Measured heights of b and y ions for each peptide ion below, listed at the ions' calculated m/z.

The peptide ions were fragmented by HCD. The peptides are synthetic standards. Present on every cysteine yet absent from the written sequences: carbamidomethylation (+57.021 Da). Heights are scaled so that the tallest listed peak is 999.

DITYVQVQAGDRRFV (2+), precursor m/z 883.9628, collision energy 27
826.449 [999] <y14++>
577.357 [773] <y4>
751.889 [194] <b13++>
819.425 [138] <b7>
592.298 [126] <b5>
720.356 [121] <b6>
825.423 [117] <b14++>
330.166 [115] <b3>
493.229 [114] <b4>
1190.569 [76] <b11>
769.907 [68] <y13++>
719.383 [59] <y12++>
1018.520 [57] <b9>
637.852 [46] <y11++>

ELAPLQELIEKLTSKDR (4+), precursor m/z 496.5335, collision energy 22
557.321 [999] <y14+++>
418.241 [722] <y3>
581.000 [374] <y15+++>
524.970 [72] <y13+++>
487.275 [67] <y12+++>
666.380 [33] <y11++>
243.134 [24] <b2>
545.317 [23] <y9++>
601.859 [19] <y10++>
730.409 [18] <y12++>
786.951 [15] <y13++>
444.589 [14] <y11+++>
401.575 [14] <y10+++>
488.775 [10] <y8++>
363.880 [7] <y9+++>
424.253 [6] <y7++>
652.366 [6] <b6>
781.409 [6] <b7>
314.171 [5] <b3>
524.308 [5] <b5>
618.695 [4] <y16+++>
175.119 [2] <y1>

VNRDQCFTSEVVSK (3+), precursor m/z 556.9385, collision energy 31
749.404 [999] <y7>
648.356 [771] <y6>
234.145 [444] <y2>
773.336 [414] <b6>
613.305 [402] <b5>
785.370 [384] <y13++>
333.213 [290] <y3>
896.472 [274] <y8>
432.282 [220] <y4>
561.324 [213] <y5>
387.172 [174] <b6++>
485.247 [170] <b4>
307.156 [156] <b5++>
511.230 [133] <b8++>
147.113 [128] <y1>
920.404 [126] <b7>
728.348 [105] <y12++>
370.220 [55] <b3>
1056.503 [50] <y9>
375.206 [44] <y7++>
460.706 [44] <b7++>
214.119 [41] <b2>
619.267 [37] <b10++>
1237.527 [36] <b10>
528.755 [36] <y9++>
718.335 [28] <b12++>
324.682 [26] <y6++>
1021.452 [26] <b8>
1336.595 [22] <b11>
243.127 [19] <b4++>
448.740 [12] <y8++>
554.746 [8] <b9++>

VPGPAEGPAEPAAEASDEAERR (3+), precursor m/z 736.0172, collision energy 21
1005.462 [999] <y20++>
828.385 [906] <y16++>
330.675 [563] <y5++>
799.874 [370] <y15++>
197.128 [265] <b2>
892.906 [238] <y17++>
551.282 [236] <b6>
651.308 [231] <y12++>
976.951 [205] <y19++>
331.220 [186] <y2>
467.223 [182] <y8++>
1546.702 [154] <b17>
608.304 [126] <b7>
905.436 [118] <b10>
928.424 [98] <y18++>
1016.466 [91] <b21++>
166.114 [75] <y2++>
175.119 [72] <y1>

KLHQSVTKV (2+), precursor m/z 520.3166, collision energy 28
794.452 [999] <b7>
461.777 [921] <b8++>
798.447 [748] <y7>
399.727 [718] <y7++>
911.531 [517] <y8>
246.181 [492] <y2>
693.404 [484] <b6>
379.245 [340] <b3>
347.229 [318] <y3>
661.388 [286] <y6>
242.186 [279] <b2>
118.086 [230] <y1>

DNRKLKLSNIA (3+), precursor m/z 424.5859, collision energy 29
535.309 [999] <b9++>
591.851 [264] <b10++>
478.288 [94] <b8++>
434.772 [49] <b7++>
203.139 [33] <y2>
627.357 [27] <b5>
755.452 [18] <b6>
386.178 [17] <b3>
514.273 [16] <b4>
378.230 [15] <b6++>
578.862 [14] <y10++>
314.182 [9] <b5++>
517.298 [9] <y5>
868.536 [8] <b7>
955.568 [6] <b8>
230.077 [4] <b2>
257.640 [3] <b4++>

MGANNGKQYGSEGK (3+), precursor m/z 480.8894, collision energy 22
655.310 [999] <y13++>
626.799 [126] <y12++>
477.230 [77] <y5>
477.238 [77] <y9++>
591.281 [59] <y11++>
189.069 [35] <b2>
204.134 [32] <y2>
640.294 [31] <y6>
260.106 [24] <b3>
768.352 [22] <y7>
534.259 [21] <y10++>
619.267 [20] <b12++>
384.680 [16] <y7++>
482.719 [14] <b9++>

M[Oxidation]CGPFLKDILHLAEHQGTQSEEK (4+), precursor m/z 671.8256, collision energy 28
793.076 [999] <y21+++>
747.353 [661] <y13++>
778.358 [623] <y7>
308.073 [387] <b2>
678.823 [327] <y12++>
846.420 [320] <y22+++>
636.315 [319] <b16+++>
774.069 [302] <y20+++>
803.895 [274] <y14++>
622.281 [252] <y11++>
276.155 [249] <y2>
664.828 [241] <b11++>
147.113 [222] <y1>
655.322 [218] <b17+++>
573.960 [215] <y15+++>
821.410 [198] <b14++>
453.712 [197] <y8++>
803.716 [190] <b21+++>
965.422 [190] <b8>
612.302 [189] <y16+++>
906.416 [184] <y8>
655.001 [173] <y17+++>
620.289 [167] <y5>
917.950 [161] <y16++>
889.939 [161] <b15++>
522.241 [156] <y9++>
498.571 [150] <y13+++>
539.757 [134] <b9++>
365.095 [133] <b3>
483.215 [127] <b8++>
850.395 [127] <b7>
1078.506 [110] <b9>
536.266 [108] <y14+++>
593.629 [92] <b15+++>
492.230 [68] <y4>
391.511 [63] <y10+++>

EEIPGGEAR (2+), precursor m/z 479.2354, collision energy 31
586.294 [999] <y6>
293.651 [482] <y6++>
259.092 [418] <b2>
489.242 [173] <y5>
246.156 [81] <y2>
699.378 [67] <y7>
432.220 [30] <y4>
175.119 [29] <y1>
350.193 [16] <y7++>
372.177 [14] <b3>
375.199 [5] <y3>
828.421 [2] <y8>
583.272 [2] <b6>

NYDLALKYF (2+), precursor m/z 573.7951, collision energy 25
869.477 [999] <y7>
278.114 [747] <b2>
641.366 [513] <y5>
393.140 [471] <b3>
457.245 [406] <y3>
754.450 [360] <y6>
570.329 [338] <y4>
329.150 [332] <y2>
166.086 [301] <y1>
577.262 [240] <b5>
981.504 [219] <b8>
690.346 [183] <b6>
506.225 [145] <b4>
818.441 [65] <b7>
516.774 [62] <y8++>
1032.540 [42] <y8>
409.724 [23] <b7++>
491.256 [15] <b8++>
377.729 [13] <y6++>